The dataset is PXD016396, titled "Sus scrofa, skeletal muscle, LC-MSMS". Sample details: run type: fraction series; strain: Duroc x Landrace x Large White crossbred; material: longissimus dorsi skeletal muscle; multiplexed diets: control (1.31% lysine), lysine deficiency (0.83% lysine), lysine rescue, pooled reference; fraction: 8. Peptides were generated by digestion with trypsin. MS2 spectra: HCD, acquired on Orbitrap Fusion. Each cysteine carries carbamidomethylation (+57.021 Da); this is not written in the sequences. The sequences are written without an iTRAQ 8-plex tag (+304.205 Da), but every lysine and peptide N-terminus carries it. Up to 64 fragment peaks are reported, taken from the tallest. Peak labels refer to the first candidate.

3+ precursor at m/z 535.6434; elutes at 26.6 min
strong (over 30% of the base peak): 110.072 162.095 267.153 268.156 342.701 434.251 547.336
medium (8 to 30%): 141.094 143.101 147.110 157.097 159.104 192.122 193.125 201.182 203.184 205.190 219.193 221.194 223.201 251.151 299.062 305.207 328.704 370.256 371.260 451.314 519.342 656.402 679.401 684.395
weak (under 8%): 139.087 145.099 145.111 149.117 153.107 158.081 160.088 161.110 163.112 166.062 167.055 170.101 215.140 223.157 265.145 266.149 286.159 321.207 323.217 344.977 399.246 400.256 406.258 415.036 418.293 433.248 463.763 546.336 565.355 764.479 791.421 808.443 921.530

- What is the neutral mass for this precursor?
  1603.908 Da, which is the difference m/z − 1.00728 multiplied by 3.

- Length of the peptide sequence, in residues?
  It has 8 residues.

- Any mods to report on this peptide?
  No reportable modification.

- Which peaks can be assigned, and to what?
  110.072 is immonium H | 251.151 is int IH | 342.701 is b3++ | 399.246 is b4++ | 406.258 is a1+ | 434.251 is b1+ | 451.314 is y1+ | 463.763 is b5++ | 519.342 is a2+ | 547.336 is b2+ | 565.355 is y2+ | 656.402 is a3+ | 679.401 is y3+ | 684.395 is b3+ | 791.421 is y4-NH3+ | 808.443 is y4+ | 921.530 is y5+

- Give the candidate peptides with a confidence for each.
  EIHLENNK - 99%

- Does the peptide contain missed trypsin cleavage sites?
  No missed cleavages.